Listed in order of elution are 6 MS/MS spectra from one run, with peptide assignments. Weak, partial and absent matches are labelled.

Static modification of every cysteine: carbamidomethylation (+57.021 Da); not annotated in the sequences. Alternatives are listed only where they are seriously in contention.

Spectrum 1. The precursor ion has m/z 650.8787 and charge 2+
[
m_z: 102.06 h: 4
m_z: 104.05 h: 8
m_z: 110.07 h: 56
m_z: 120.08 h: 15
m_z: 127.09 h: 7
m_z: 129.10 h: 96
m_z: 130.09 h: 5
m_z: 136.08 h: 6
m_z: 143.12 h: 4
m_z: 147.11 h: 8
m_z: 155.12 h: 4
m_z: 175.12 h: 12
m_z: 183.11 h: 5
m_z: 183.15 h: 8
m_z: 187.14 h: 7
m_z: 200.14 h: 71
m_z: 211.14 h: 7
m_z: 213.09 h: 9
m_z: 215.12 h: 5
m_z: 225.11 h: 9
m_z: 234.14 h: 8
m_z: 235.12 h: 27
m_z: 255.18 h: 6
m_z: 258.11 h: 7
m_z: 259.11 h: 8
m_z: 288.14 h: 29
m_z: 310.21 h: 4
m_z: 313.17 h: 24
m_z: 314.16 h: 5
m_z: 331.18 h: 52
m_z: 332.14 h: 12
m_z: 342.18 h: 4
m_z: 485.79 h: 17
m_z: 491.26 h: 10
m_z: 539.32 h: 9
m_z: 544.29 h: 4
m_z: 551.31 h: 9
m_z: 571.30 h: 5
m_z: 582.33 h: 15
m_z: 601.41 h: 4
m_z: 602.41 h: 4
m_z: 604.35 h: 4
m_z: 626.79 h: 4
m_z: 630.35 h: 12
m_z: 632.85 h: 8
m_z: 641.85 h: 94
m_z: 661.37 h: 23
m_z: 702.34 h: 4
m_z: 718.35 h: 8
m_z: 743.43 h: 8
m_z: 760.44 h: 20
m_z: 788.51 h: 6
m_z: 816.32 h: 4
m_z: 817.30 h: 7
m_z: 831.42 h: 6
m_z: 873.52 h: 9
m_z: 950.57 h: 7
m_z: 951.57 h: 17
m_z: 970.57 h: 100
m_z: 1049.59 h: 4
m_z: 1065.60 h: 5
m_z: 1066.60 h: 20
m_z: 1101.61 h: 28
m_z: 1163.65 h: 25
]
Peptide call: AKMPLVGLGTWK (toss-up); alternatively AKMPIVGLGTWK (toss-up)
Fragment assignments (first sequence): 970.57 -> y9, 129.10 -> y1-H2O, 200.14 -> b2, 331.18 -> b3, 1101.61 -> y10, 313.17 -> b3-H2O, 661.37 -> y6, 760.44 -> y7, 485.79 -> y9++, 491.26 -> y4, 873.52 -> y8, 551.31 -> y10++, 147.11 -> y1, 104.05 -> imm M, 183.11 -> b2-NH3, 130.09 -> y1-NH3, 314.16 -> b3-NH3, 310.21 -> int(PLV), 604.35 -> y5

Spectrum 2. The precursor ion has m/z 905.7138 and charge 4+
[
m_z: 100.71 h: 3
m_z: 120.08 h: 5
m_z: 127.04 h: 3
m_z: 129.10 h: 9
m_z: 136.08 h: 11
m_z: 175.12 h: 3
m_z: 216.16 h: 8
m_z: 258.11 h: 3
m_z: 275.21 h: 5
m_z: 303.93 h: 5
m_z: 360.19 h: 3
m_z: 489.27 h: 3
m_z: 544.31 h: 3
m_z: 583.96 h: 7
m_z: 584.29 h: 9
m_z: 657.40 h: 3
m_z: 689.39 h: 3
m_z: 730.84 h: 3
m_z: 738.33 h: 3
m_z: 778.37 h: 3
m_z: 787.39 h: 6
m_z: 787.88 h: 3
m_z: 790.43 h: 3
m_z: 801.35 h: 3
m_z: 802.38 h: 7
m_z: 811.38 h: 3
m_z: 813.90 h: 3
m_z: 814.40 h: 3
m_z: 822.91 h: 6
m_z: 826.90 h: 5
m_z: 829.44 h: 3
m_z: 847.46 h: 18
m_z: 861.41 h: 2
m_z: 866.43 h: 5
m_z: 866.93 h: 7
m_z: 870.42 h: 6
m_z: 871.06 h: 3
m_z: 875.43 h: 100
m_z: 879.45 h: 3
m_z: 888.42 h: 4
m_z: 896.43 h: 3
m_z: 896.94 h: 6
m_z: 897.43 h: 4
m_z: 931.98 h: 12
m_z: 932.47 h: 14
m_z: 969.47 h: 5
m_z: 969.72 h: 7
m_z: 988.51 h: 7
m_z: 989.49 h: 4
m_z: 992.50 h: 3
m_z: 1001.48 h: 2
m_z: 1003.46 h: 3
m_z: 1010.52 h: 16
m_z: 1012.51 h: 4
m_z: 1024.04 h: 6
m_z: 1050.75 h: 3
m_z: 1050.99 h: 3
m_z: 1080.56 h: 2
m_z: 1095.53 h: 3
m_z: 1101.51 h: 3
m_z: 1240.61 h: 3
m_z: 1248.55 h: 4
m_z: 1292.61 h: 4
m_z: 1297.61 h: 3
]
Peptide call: ATKSPEEGAETPVYLALLPPDAEGPHGQFVQDKK (very likely)
Theoretical neutral mass: 3618.8206 Da | Precursor error: +1.5 ppm | Protein's organism: Mus musculus
Fragment assignments: 875.43 -> y16++, 932.47 -> y8-NH3, 931.98 -> y17++, 136.08 -> imm Y, 129.10 -> y1-H2O, 584.29 -> y16+++ iso1, 583.96 -> y16+++, 866.93 -> y16-NH3++, 988.51 -> y18++, 1024.04 -> y19++, 822.91 -> b16++, 787.39 -> b15++, 826.90 -> y15++, 866.43 -> y16-H2O++, 275.21 -> y2, 120.08 -> imm F, 814.40 -> b16-NH3++, 778.37 -> y14++, 879.45 -> b17++, 730.84 -> b14++, 360.19 -> int(PVY), 813.90 -> b16-H2O++, 1101.51 -> b11, 657.40 -> int(PVYLAL), 258.11 -> int(EGA), 1297.61 -> b13, 1080.56 -> y20++

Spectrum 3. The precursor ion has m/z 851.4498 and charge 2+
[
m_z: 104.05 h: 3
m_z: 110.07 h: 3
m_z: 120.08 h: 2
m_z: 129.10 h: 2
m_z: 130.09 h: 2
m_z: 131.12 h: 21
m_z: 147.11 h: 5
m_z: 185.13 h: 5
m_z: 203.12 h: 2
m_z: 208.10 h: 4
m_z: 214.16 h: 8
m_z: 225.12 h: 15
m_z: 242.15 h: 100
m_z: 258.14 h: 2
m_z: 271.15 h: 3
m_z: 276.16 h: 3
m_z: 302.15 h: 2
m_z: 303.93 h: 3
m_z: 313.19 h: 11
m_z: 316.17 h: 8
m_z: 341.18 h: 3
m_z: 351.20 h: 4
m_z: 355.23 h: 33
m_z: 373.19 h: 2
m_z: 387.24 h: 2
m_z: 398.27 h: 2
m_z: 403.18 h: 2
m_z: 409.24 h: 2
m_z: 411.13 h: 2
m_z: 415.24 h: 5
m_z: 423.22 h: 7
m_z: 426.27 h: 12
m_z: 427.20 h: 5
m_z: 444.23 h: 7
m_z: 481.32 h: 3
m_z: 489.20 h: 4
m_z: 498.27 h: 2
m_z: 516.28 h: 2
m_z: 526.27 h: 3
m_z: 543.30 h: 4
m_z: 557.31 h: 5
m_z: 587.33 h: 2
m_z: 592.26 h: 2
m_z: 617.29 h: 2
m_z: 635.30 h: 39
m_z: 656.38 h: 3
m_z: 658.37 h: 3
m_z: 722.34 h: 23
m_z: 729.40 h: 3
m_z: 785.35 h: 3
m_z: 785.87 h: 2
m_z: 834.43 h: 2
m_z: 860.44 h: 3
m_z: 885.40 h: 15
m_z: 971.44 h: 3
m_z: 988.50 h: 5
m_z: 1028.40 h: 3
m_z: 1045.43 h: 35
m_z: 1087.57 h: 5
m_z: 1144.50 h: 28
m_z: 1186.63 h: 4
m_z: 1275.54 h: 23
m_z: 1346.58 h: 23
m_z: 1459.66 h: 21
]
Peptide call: TATEIVVQMAAANGIGR (very likely)
Theoretical neutral mass: 1700.8880 Da | Precursor error: -1.7 ppm | Protein's organism: Mus musculus
Fragment assignments: 988.50 -> y10, 1087.57 -> y11, 658.37 -> y7, 104.05 -> imm M, 860.44 -> y9, 729.40 -> y8, 587.33 -> y6, 403.18 -> b4

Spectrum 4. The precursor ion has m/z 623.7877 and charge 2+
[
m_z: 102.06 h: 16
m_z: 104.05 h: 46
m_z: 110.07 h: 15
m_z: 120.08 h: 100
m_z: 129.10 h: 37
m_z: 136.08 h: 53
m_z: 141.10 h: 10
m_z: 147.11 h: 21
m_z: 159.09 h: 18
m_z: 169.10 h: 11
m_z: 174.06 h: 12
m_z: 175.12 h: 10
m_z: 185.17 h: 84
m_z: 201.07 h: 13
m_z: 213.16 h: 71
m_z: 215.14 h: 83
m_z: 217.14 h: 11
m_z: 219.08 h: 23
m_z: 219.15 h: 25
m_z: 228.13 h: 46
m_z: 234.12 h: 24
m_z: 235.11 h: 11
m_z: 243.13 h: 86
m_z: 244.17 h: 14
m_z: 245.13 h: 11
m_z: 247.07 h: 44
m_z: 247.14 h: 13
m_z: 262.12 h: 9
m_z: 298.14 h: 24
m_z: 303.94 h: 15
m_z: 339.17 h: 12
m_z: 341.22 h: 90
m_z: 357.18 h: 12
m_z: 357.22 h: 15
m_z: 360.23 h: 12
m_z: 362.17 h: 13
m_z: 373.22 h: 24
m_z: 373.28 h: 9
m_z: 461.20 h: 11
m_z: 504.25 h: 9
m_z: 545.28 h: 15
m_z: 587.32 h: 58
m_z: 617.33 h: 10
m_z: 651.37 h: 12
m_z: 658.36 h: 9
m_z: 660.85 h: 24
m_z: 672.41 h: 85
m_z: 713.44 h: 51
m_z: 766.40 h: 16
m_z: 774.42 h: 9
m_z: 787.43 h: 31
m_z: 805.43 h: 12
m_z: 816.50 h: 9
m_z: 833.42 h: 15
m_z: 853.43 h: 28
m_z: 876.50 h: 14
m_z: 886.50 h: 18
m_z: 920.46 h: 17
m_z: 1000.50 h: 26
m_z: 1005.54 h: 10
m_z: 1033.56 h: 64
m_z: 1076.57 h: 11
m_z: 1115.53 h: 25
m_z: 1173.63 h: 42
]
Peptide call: MDFSDYDLLK (near certain)
Theoretical neutral mass: 1245.5587 Da | Precursor error: +1.7 ppm | Protein's organism: Mus musculus
Fragment assignments: 120.08 -> imm F, 136.08 -> imm Y, 104.05 -> imm M, 247.07 -> b2, 129.10 -> y1-H2O, 853.43 -> y7, 1000.50 -> y8, 1115.53 -> y9, 219.08 -> a2, 147.11 -> y1, 766.40 -> y6, 651.37 -> y5, 373.28 -> y3

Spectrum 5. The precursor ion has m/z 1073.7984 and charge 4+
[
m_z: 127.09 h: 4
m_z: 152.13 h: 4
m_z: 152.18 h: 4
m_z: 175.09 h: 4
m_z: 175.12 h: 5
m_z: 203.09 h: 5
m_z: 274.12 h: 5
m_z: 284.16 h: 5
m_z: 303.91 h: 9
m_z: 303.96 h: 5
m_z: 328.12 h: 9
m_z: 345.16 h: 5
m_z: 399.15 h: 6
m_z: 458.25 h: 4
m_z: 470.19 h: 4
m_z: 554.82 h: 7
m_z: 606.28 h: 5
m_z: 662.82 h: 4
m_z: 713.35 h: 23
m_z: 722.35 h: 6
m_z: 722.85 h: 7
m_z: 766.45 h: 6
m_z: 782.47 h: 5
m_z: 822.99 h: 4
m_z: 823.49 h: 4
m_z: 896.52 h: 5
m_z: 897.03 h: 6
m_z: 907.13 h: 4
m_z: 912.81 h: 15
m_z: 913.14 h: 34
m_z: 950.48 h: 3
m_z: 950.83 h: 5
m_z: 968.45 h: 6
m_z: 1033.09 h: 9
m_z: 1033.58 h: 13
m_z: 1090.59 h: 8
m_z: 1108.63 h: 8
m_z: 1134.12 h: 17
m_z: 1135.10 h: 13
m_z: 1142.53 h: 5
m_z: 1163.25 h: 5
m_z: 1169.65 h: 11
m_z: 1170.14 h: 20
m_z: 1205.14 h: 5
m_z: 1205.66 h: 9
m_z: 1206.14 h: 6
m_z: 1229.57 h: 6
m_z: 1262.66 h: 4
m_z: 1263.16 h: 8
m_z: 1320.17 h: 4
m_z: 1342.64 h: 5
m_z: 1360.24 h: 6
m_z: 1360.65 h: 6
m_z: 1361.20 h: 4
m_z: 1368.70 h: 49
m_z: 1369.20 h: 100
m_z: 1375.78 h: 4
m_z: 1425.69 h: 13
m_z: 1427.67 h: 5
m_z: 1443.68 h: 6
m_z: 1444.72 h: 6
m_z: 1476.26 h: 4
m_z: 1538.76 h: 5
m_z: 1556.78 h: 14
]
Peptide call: AMAALTDHPYASLTLPDDAASDCLFLRPGLPGATPFLLHR (near certain)
Theoretical neutral mass: 4291.1558 Da | Precursor error: +2.0 ppm | Protein's organism: Mus musculus
Fragment assignments: 1369.20 -> y25++ iso1, 1368.70 -> y25++, 913.14 -> y25+++ iso1, 713.35 -> b14-H2O++, 1170.14 -> y21++ iso1, 1134.12 -> y20++, 912.81 -> y25+++, 1556.78 -> b15, 1425.69 -> b14-H2O, 1169.65 -> y21++, 328.12 -> int(PDD), 1033.09 -> y18++, 1263.16 -> y23++ iso1, 1108.63 -> y10, 1090.59 -> y19++, 554.82 -> y10++, 722.85 -> b14++ iso1, 897.03 -> y16++ iso1, 766.45 -> y14++, 399.15 -> int(PDDA), 722.35 -> b14++, 1443.68 -> b14, 1229.57 -> b12, 1205.14 -> y22++, 606.28 -> b12-H2O++, 1342.64 -> b13, 1538.76 -> b15-H2O, 274.12 -> b3, 175.12 -> y1, 782.47 -> y6, 203.09 -> b2, 896.52 -> y16++, 1142.53 -> b11, 345.16 -> b4, 1262.66 -> y23++, 458.25 -> b5, 175.09 -> a2, 1375.78 -> y13, 1320.17 -> y24++, 823.49 -> y15++ iso1, 470.19 -> int(PDDAA), 662.82 -> b13-H2O++, 822.99 -> y15++

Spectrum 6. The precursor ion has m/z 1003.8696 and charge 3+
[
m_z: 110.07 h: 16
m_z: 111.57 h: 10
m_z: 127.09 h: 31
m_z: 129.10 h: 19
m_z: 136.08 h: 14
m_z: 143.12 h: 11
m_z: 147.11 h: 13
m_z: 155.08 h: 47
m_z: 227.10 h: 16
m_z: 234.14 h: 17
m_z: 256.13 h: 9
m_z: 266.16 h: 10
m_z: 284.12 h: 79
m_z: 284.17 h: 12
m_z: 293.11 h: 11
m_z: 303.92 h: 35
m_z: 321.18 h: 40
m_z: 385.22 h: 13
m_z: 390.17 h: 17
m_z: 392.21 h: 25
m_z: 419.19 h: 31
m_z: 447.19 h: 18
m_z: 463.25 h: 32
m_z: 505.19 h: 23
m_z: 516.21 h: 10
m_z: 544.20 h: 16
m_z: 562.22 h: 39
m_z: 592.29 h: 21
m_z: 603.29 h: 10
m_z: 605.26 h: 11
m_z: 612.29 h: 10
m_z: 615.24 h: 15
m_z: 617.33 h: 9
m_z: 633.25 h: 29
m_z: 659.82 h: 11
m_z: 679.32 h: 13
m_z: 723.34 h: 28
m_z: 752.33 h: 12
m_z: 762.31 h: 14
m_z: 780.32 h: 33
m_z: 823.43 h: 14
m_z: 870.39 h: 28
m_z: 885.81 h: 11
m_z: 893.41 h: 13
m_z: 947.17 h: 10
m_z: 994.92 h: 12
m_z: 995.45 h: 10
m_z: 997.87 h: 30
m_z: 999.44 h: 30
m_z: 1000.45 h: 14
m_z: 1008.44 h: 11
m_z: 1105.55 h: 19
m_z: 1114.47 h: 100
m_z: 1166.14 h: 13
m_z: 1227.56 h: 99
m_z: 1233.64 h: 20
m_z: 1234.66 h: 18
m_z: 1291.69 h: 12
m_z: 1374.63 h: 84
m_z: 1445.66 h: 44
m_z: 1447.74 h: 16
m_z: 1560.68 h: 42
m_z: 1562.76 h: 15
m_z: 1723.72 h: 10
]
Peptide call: GLGEAGGHSQIESILITIKDDTIYLTHK (very likely)
Theoretical neutral mass: 3008.5819 Da | Precursor error: +1.7 ppm | Protein's organism: Mus musculus
Fragment assignments: 997.87 -> precursor-H2O+++, 1233.64 -> y10, 129.10 -> y1-H2O, 1105.55 -> y9, 1234.66 -> y21++, 110.07 -> imm H, 136.08 -> imm Y, 823.43 -> b17-H2O++, 147.11 -> y1, 679.32 -> b8, 1166.14 -> y20++, 385.22 -> y3, 284.17 -> y2, 1291.69 -> y23++, 143.12 -> a2, 659.82 -> b14-H2O++, 612.29 -> b13++, 947.17 -> y26+++, 603.29 -> b13-H2O++, 266.16 -> y2-H2O, 617.33 -> y10++
Another precursor seems to contribute: GPEYDAFLDEFMEAASSK, charge 2, m/z 1003.94; its peaks: 155.08 -> b2, 234.14 -> y2, 284.12 -> b3, 321.18 -> y3, 392.21 -> y4, 447.19 -> b4, 463.25 -> y5, 562.22 -> b5, 592.29 -> y6, 633.25 -> b6, 723.34 -> y7, 780.32 -> b7, 999.44 -> y9, 1114.47 -> y10, 1227.56 -> y11, 1374.63 -> y12, 1445.66 -> y13, 1560.68 -> y14

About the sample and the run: The sample was sourced from Mus musculus. Sample details: genotype: wild type; health: healthy. Enzyme: trypsin. Fragmentation: HCD; instrument: Q Exactive HF-X.